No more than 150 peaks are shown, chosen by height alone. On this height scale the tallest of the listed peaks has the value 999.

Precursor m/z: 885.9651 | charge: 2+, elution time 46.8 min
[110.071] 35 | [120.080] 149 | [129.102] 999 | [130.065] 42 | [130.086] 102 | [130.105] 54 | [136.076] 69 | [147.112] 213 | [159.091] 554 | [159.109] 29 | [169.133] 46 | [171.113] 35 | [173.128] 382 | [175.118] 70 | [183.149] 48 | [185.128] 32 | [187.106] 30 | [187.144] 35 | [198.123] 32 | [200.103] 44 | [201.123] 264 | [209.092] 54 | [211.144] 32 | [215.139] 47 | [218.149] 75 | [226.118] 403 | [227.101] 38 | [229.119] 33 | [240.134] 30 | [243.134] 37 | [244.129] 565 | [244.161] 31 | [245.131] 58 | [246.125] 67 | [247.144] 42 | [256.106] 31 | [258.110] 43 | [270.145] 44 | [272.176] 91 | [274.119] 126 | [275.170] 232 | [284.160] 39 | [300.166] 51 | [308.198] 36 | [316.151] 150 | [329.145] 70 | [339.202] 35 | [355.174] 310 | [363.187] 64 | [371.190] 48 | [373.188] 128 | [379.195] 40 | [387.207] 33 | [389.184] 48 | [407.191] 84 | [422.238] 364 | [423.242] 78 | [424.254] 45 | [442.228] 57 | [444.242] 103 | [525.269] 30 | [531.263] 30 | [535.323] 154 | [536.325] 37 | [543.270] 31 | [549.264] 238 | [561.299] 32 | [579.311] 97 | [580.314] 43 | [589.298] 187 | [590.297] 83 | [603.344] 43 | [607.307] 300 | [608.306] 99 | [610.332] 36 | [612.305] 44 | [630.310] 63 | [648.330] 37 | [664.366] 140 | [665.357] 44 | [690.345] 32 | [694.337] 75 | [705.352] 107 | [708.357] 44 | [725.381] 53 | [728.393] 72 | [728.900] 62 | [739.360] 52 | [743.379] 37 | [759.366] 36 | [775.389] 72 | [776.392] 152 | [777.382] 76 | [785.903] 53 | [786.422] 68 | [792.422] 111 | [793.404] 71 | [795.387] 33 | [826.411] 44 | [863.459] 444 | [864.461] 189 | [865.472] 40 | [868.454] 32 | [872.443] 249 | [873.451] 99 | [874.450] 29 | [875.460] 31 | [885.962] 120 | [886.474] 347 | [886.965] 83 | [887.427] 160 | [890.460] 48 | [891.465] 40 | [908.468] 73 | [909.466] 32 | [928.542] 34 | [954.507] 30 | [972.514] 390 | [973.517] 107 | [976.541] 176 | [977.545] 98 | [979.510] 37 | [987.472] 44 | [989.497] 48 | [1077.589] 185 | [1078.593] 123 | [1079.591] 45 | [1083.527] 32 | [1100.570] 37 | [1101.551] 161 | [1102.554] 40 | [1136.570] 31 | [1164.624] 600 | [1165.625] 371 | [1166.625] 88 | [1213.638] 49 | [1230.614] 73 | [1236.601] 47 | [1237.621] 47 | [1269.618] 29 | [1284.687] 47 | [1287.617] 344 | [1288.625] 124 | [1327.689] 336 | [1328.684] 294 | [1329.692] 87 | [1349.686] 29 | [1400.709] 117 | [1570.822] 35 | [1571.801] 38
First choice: SLDKYSTIAQEIFGAK - confident, 99%
Modifications: none; Precursor mass error: -2.4 ppm; Intensity explained: 58%; Backbone bonds with an ion: 14 of 15; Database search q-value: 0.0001
Annotated peaks: 120.080 = Imm-F; 129.102 = y1-18; 130.086 = y1-17; 130.105 = y1-18 M+1; 136.076 = Imm-Y; 147.112 = y1; 173.128 = a2; 185.128 = int(IA); 187.144 = int(TI-28); 200.103 = int(AQ); 201.123 = b2; 215.139 = int(TI); 218.149 = y2; 229.119 = int(LD); 243.134 = int(EI); 244.129 = int(DK); 245.131 = int(DK) M+1; 258.110 = int(QE); 275.170 = y3; 316.151 = b3; 329.145 = int(AQE); 371.190 = int(QEI); 379.195 = int(KYS); 407.191 = int(DKY); 422.238 = y4; 423.242 = y4 M+1; 442.228 = int(IAQE); 444.242 = b4; 535.323 = y5; 536.325 = y5 M+1; 579.311 = a5; 580.314 = a5 M+1; 589.298 = b5-18; 590.297 = b5-18 M+1; 607.307 = b5; 608.306 = b5 M+1; 664.366 = y6; 694.337 = b6; 728.393 = y13(2+); 728.900 = y13(2+) M+1; 775.389 = y7-17; 785.903 = y14(2+); 792.422 = y7; 795.387 = b7; 863.459 = y8; 864.461 = y8 M+1; 865.472 = y8 M+2; 885.962 = p(2+); 890.460 = b8-18; 891.465 = b8-18 M+1; 908.468 = b8; 909.466 = b8 M+1; 976.541 = y9; 977.545 = y9 M+1; 979.510 = b9; 1077.589 = y10; 1078.593 = y10 M+1; 1079.591 = y10 M+2; 1164.624 = y11; 1165.625 = y11 M+1; 1166.625 = y11 M+2; 1236.601 = b11; 1327.689 = y12; 1328.684 = y12 M+1; 1329.692 = y12 M+2; 1349.686 = b12

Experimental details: Peptides were produced with trypsin as the protease. Instrument: Orbitrap Exploris 480 (fragmentation by HCD).